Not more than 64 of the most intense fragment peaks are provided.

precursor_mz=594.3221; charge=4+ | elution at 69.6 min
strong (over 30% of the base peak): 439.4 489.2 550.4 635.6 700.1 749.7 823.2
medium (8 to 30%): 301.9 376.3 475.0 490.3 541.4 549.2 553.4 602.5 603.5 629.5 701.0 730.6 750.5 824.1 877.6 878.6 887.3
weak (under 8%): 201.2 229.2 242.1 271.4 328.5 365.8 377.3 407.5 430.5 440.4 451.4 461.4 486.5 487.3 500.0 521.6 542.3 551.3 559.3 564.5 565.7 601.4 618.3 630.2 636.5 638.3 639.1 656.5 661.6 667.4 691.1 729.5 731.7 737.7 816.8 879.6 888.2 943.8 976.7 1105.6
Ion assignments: 541.4 y4; 271.4 y4(2+); 656.5 y5 +D; 550.4 y10(2+); 635.6 y12(2+) +VA; 700.1 y13(2+) +E; 749.7 y14(2+) +V; 823.2 y15(2+) +M(ox); 549.2 y15(3+); 887.3 y16(2+) +Q; 943.8 y17(2+) +L; 376.3 b1 +(itraq8)-A; 602.5 b3 +LL; 301.9 b3(2+); 730.6 b4 +Q; 877.6 b5 +M(ox); 439.4 b5(2+); 976.7 b6 +V; 1105.6 b7 +E; 553.4 b7(2+); 461.4 a2; 489.2 b2 or b6(2+); 629.5 b9-H2O(2+) or y17(3+); 377.3 b1 isotope; 542.3 y4 isotope; 603.5 b3 isotope; 731.7 b4 isotope
Best candidate: (itraq8)-ALLQM(ox)VEVAGAAEDDPLRR
How sure: very high, 99%
Modifications: an iTRAQ 8-plex tag on the N-terminus and oxidation on M5 | Mass error: -1.5 ppm | Explained intensity: 77% | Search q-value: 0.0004 | Source protein: Anion exchange protein 2 (Slc4a2, P23347) | Residues: 656-674 | Measured neutral mass: 2373.259 Da

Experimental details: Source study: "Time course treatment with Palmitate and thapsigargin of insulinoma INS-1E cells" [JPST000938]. Biological source: Rattus rattus. Sample details: material: INS-1E insulinoma cells; strain: INS-1E. The enzyme used for digestion was trypsin. Precursors were fragmented using CID; instrument: LTQ Orbitrap Velos. MS2 resolution: low (0.5 m/z tolerance).